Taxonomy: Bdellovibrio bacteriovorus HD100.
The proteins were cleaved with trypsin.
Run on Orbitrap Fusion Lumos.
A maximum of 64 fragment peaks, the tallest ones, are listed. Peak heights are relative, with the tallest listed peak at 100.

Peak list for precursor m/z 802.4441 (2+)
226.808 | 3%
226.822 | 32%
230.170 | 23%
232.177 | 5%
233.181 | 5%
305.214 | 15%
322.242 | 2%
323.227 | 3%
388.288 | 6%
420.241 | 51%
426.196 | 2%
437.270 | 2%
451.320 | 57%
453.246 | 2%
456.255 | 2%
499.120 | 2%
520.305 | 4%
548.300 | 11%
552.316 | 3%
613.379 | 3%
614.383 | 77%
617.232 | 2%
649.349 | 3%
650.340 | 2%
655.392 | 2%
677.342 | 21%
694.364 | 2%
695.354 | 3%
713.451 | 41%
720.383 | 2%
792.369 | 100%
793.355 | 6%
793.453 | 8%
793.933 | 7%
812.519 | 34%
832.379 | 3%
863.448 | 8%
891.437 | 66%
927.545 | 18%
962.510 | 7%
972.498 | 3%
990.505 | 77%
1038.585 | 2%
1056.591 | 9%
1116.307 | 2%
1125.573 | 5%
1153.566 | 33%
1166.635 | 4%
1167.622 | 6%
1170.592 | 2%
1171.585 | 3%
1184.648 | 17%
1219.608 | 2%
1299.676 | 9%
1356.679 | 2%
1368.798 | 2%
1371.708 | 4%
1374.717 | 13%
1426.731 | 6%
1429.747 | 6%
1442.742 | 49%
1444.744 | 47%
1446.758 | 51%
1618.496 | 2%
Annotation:
451.320  y1+
614.383  y2+
713.451  y3+
812.519  y4+
927.545  y5+
1056.591  y6+
1184.648  y7+
420.241  b1+
548.300  b2+
677.342  b3+
792.369  b4+
891.437  b5+
990.505  b6+
1153.566  b7+
1038.585  y6-H2O+
1166.635  y7-H2O+
1167.622  y7-NH3+
972.498  b6-H2O+
520.305  a2+
649.349  a3+
863.448  a5+
962.510  a6+
1125.573  a7+
793.933  p-NH3++
305.214  tag ion
Putative IDs:
#1 [+304.2071]-DQEDVVYK[+304.2071] [very high]
Mods: a TMTpro tag on the N-terminus and a TMTpro tag on K8; Formula: C59[13C]14H116N12[15N]4O23; Explained intensity: 68%; Protein: Protein translocase subunit SecA (secA, Q6MR29); Position in protein: 404-411; Taxon: Bdellovibrio bacteriovorus; Residues whose order the peaks leave open: none